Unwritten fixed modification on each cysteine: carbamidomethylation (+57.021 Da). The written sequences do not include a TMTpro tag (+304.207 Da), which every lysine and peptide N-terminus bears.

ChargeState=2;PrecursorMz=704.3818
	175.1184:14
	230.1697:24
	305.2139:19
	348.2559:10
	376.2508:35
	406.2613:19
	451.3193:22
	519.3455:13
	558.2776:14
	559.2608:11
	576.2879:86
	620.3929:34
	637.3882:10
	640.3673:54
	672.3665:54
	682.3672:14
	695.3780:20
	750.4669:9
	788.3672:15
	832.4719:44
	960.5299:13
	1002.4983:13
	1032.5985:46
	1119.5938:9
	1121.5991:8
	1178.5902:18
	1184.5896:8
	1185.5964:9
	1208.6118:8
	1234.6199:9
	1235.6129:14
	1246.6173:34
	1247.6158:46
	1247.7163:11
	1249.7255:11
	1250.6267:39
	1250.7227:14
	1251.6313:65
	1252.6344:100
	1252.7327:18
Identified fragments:
y1 +R 175.12
y4 +QW[+15.9949]A 576.29
y6 +PD 788.37
y8 +LT 1002.50
b1 +T 406.26
b2 +L 519.35
b3 +T 620.39
b5 +PD 832.47
b6 +Q 960.53
y4-H2O 558.28
y4-NH3 559.26
precursor-H2O++ 695.38
tag ion 305.21
ID: TLTPDQW[+15.9949]AR - likely, 75%
Measured neutral mass: 1406.749 Da

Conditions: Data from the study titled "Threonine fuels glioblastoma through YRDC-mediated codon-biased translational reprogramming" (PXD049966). Organism(s): Homo sapiens. Sample conditions: strain: GSC456; material: glioblastoma stem cells; health: glioblastoma; fraction: 04. The protease here was trypsin. Precursors were fragmented using HCD; instrument: Orbitrap Fusion Lumos.